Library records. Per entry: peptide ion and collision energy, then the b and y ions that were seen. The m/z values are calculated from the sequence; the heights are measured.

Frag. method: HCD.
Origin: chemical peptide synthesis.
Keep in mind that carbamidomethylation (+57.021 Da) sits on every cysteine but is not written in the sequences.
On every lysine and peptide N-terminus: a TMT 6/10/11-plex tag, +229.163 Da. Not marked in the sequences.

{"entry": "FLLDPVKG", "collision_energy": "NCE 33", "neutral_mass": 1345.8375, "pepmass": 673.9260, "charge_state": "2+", "mz_values": [377.239, 433.297, 490.323, 532.366, 603.407, 629.418, 636.410, 718.434, 744.445, 857.529, 914.555, 970.613], "intensity_values": [20, 9, 17, 2, 13, 100, 13, 80, 11, 7, 2, 6], "label": ["b1", "y2", "b2", "y3", "b3", "y4", "b7(2+)", "b4", "y5", "y6", "b6", "y7"]}

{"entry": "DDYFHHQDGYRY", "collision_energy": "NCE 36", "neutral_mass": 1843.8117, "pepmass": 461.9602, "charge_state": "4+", "mz_values": [182.081, 338.182, 345.197, 454.211, 460.224, 469.709, 501.246, 522.740, 538.239, 558.267, 611.773, 623.287, 673.294, 770.356, 801.353, 907.415, 938.411], "intensity_values": [1, 9, 18, 1, 100, 9, 6, 2, 5, 31, 1, 24, 11, 14, 14, 9, 11], "label": ["y1", "y2", "b1", "b5(2+)", "b2", "y7(2+)", "y3", "b6(2+)", "y8(2+)", "y4", "y9(2+)", "b3", "y5", "b4", "y6", "b5", "y7"]}

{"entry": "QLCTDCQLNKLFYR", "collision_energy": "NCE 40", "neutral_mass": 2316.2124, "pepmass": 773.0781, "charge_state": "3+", "mz_values": [120.081, 175.119, 338.182, 358.229, 471.313, 478.300, 485.251, 535.321, 591.863, 598.335, 631.344, 655.893, 732.391, 735.908, 793.422, 843.945, 847.418, 860.450, 916.992, 923.961, 955.593, 980.503, 1007.449, 1069.636, 1072.058, 1135.507, 1182.720, 1248.591, 1310.778, 1362.634, 1470.809, 1585.836, 1686.884], "intensity_values": [23, 75, 16, 100, 53, 3, 22, 5, 6, 22, 40, 6, 15, 51, 5, 8, 85, 15, 6, 16, 9, 18, 17, 21, 16, 21, 17, 9, 6, 10, 11, 4, 6], "label": ["imm. F", "y1", "y2", "b1", "b2", "y5(2+)", "y3", "y6(2+)", "y7(2+)", "y4", "b3", "y8(2+)", "b4", "y9(2+)", "y10(2+)", "y11(2+)", "b5", "b10(2+)", "b11(2+)", "y12(2+)", "y5", "y13(2+)", "b6", "y6", "b13(2+)", "b7", "y7", "b8", "y8", "b9", "y9", "y10", "y11"]}

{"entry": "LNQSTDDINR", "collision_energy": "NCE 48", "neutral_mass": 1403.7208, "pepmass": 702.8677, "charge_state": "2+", "mz_values": [175.119, 289.162, 343.254, 402.246, 457.297, 517.273, 585.356, 632.300, 672.388, 733.348, 773.435, 820.380, 888.462, 948.438, 1003.489, 1062.481], "intensity_values": [100, 18, 43, 84, 35, 36, 19, 4, 7, 2, 2, 3, 7, 1, 12, 2], "label": ["y1", "y2", "b1", "y3", "b2", "y4", "b3", "y5", "b4", "y6", "b5", "y7", "b6", "y8", "b7", "y9"]}

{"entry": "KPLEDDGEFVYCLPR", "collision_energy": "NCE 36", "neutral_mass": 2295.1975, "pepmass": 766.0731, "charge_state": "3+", "mz_values": [175.119, 272.172, 294.218, 342.744, 399.286, 463.807, 521.321, 545.286, 578.834, 587.428, 607.345, 671.866, 708.350, 745.401, 794.935, 807.418, 876.466, 954.487, 956.482, 1041.635, 1061.550, 1083.529, 1140.551, 1156.661, 1255.578, 1342.725, 1370.604, 1489.794, 1499.647, 1709.784], "intensity_values": [21, 18, 34, 4, 17, 19, 56, 19, 77, 32, 21, 77, 37, 100, 37, 25, 12, 33, 8, 4, 10, 7, 56, 4, 32, 9, 17, 4, 10, 28], "label": ["y1", "y2", "b1(2+)", "b2(2+)", "b3(2+)", "b4(2+)", "b5(2+)", "y4", "b6(2+)", "b1", "b7(2+)", "b8(2+)", "y5", "b9(2+)", "b10(2+)", "y6", "b11(2+)", "y7", "b12(2+)", "b5", "b14(2+)", "y8", "y9", "b6", "y10", "b8", "y11", "b9", "y12", "y14"]}

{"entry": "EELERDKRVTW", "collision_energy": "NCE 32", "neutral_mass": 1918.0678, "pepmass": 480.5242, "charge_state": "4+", "mz_values": [205.097, 306.145, 359.213, 397.238, 459.790, 477.947, 488.255, 501.259, 505.628, 517.303, 520.961, 572.333, 601.339, 679.888, 730.382], "intensity_values": [24, 16, 24, 24, 64, 56, 100, 44, 8, 16, 24, 8, 16, 12, 16], "label": ["y1", "y2", "b1", "y7(3+)", "y5(2+)", "y9(3+)", "b2", "b6(2+)", "b8(3+)", "y6(2+)", "y10(3+)", "b10(3+)", "b3", "b7(2+)", "b4"]}

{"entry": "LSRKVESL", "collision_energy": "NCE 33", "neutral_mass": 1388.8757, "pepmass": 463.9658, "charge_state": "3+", "mz_values": [132.102, 219.134, 293.697, 343.254, 430.286, 524.322, 586.387, 804.503], "intensity_values": [67, 100, 30, 30, 15, 44, 22, 7], "label": ["y1", "y2", "b3(2+)", "b1", "b2", "y7(2+)", "b3", "y5"]}

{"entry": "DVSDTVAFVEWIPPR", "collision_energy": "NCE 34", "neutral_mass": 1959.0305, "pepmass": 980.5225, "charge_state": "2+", "mz_values": [175.119, 272.172, 345.197, 369.224, 444.266, 482.309, 531.298, 646.325, 668.388, 747.372, 797.430, 846.441, 896.499, 917.478, 1043.567, 1064.546, 1114.604, 1163.615, 1213.673, 1292.657, 1314.720, 1429.747, 1478.736, 1516.779, 1591.821, 1615.848], "intensity_values": [17, 6, 75, 100, 33, 11, 17, 88, 35, 27, 17, 33, 10, 51, 19, 35, 23, 23, 14, 51, 52, 11, 16, 25, 14, 13], "label": ["y1", "y2", "b1", "y3", "b2", "y4", "b3", "b4", "y5", "b5", "y6", "b6", "y7", "b7", "y8", "b8", "y9", "b9", "y10", "b10", "y11", "y12", "b11", "y13", "b12", "y14"]}

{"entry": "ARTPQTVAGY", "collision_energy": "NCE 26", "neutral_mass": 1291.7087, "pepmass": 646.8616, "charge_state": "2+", "mz_values": [182.081, 239.103, 301.207, 310.140, 392.237, 409.208, 442.761, 457.308, 492.295, 510.256, 527.814, 556.325, 558.356, 735.367, 783.467, 836.415, 884.515, 983.584, 992.516, 1054.621, 1111.642], "intensity_values": [12, 12, 2, 10, 6, 2, 15, 3, 52, 2, 100, 61, 4, 8, 6, 2, 7, 21, 3, 11, 4], "label": ["y1", "y2", "b1", "y3", "b5(2+)", "y4", "b6(2+)", "b2", "b7(2+)", "y5", "b8(2+)", "b9(2+)", "b3", "y7", "b5", "y8", "b6", "b7", "y9", "b8", "b9"]}